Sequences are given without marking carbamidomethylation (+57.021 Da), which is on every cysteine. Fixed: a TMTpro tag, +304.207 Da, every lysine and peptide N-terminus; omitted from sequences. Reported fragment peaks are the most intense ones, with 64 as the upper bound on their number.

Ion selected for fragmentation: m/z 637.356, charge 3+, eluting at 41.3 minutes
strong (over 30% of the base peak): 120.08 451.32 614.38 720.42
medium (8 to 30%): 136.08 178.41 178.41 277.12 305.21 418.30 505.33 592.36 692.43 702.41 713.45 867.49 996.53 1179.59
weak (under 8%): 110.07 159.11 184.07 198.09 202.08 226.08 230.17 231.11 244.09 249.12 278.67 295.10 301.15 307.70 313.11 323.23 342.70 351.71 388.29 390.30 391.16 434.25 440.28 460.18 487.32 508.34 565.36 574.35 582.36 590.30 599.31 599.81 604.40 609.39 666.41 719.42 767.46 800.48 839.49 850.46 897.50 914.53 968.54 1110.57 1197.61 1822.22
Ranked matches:
1. LSSQFENSVYK: 99%
PTMs: only the fixed ones | Intensity explained: 78% | Source protein: MORC family CW-type zinc finger protein 3 (MORC3, Q14149) | Organism: Homo sapiens | Precursor neutral mass: 1909.046 Da | Order not fixed by the main ion series: none
Identified fragments: 120.08 = immonium F, 136.08 = immonium Y, 184.07 = int NS-H2O, 202.08 = int NS, 226.08 = int EN-H2O, 244.09 = int EN, 249.12 = int FE-CO, 277.12 = int FE, 301.15 = int NSV, 305.21 = whole tag, 307.70 = y2++, 390.30 = a1, 391.16 = int FEN, 418.30 = b1, 451.32 = y1, 487.32 = b2-H2O, 505.33 = b2, 574.35 = b3-H2O, 592.36 = b3, 614.38 = y2, 692.43 = a4, 702.41 = b4-H2O, 713.45 = y3, 720.42 = b4, 800.48 = y4, 839.49 = a5, 850.46 = b5-NH3, 867.49 = b5, 897.50 = y5-NH3, 914.53 = y5, 968.54 = a6, 996.53 = b6, 1110.57 = b7, 1179.59 = b8-H2O, 1197.61 = b8

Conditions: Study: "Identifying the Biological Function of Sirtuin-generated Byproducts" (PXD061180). The sample derives from Homo sapiens. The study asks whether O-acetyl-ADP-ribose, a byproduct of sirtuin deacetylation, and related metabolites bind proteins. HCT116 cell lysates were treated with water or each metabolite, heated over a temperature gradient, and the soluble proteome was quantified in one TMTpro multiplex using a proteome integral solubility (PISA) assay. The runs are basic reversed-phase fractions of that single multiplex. Experimental condition: strain: HCT116; material: cell lysate; extract: soluble fraction after 48-58 °C heat gradient; multiplexed treatments: water control, O-acetyl-ADP-ribose, ADP-ribose, nicotinamide, NAD, AMP (1 mM each). Proteolysis was carried out with trypsin. Data were collected with HCD fragmentation on Orbitrap Fusion Lumos.